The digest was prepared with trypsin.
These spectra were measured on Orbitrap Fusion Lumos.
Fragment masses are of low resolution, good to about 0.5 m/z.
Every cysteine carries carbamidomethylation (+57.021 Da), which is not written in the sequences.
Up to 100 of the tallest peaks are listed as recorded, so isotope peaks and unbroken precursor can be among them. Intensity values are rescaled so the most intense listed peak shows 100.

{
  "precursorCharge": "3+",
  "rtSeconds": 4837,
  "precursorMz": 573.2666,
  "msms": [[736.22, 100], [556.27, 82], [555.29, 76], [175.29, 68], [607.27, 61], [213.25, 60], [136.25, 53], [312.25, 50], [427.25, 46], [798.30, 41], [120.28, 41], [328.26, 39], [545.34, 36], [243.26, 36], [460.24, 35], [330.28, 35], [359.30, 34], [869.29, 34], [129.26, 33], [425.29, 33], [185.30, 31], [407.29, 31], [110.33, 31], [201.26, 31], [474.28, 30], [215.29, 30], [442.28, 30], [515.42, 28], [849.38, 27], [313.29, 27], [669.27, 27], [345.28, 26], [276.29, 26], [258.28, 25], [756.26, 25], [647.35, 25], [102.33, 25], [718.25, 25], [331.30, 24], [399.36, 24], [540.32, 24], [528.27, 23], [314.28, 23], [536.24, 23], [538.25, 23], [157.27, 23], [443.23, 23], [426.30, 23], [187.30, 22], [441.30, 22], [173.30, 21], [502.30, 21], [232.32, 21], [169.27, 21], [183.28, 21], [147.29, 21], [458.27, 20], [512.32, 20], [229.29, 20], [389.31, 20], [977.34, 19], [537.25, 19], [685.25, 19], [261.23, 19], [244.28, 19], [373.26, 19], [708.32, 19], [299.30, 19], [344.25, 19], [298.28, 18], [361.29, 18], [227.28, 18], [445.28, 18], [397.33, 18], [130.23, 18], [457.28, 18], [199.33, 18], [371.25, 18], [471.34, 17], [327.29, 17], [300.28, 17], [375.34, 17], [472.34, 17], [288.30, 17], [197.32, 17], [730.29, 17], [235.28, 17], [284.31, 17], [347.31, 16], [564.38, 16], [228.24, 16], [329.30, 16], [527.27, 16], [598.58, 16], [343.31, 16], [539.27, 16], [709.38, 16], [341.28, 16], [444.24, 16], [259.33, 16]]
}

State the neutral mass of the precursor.
Evaluating 3 × (m/z − 1.00728) gives 1716.778 Da.

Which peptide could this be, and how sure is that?
LPDDVEEAIEAEMEK (0.99)

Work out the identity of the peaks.
736.22 -> y6+, 556.27 -> b10++, 607.27 -> y5+, 798.30 -> b7+, 869.29 -> b8+, 425.29 -> y7++, 407.29 -> y3+, 849.38 -> y7+, 669.27 -> b6+, 276.29 -> y2+, 540.32 -> b5+, 536.24 -> y4+, 441.30 -> b4+

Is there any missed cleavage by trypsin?
Missed sites: 0.

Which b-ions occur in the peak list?
b4, b5, b6, b7, b8 and b10.

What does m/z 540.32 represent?
You are looking at b5+ at m/z 540.32, which corresponds to the first 5 residues (LPDDV), charge 1+.

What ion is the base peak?
m/z 736.22 is labelled y6+, which refers to the last 6 residues (EAEMEK), charge 1+.